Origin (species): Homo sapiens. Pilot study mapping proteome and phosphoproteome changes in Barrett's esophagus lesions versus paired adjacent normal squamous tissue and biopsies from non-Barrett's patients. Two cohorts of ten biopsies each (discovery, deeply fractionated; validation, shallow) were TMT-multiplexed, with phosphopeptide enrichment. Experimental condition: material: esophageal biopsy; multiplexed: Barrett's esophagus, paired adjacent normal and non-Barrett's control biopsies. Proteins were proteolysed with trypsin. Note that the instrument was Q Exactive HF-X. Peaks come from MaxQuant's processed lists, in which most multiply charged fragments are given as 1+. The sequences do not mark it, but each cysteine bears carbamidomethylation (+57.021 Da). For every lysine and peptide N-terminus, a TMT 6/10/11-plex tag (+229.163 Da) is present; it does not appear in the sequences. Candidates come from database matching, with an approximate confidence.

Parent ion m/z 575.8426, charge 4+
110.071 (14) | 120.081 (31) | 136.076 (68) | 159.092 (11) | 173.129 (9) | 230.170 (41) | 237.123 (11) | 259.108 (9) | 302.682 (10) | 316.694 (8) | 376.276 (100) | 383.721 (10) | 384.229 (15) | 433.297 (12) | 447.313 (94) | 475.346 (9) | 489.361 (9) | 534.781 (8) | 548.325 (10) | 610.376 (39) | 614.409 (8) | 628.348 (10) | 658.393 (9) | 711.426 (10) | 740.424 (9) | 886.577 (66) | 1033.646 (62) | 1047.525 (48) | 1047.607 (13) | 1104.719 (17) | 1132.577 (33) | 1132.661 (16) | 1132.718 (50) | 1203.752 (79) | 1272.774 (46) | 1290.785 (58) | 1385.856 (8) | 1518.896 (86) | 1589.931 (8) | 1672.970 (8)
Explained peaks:
376.276,y1
447.313,y2
610.376,y3
711.426,y4
886.577,b4
1033.646,b5
1132.718,b6
1203.752,b7
1290.785,b8
1518.896,b10
1589.931,b11
1272.774,b8-H2O
1385.856,b9-H2O
1672.970,b12-H2O
1104.719,a6
120.081,immonium F
136.076,immonium Y
230.170,tag ion
Candidates:
* ALKDFVASIDATYAK (99%)
Mods: only the fixed ones
Theoretical neutral mass: 2299.3396 Da
Cleavages seen: 10 of 14
From protein: DNA replication licensing factor MCM3 (MCM3, P25205)
Position in protein: 79-93
Stretches of unproven order: A1-D4, I9-D10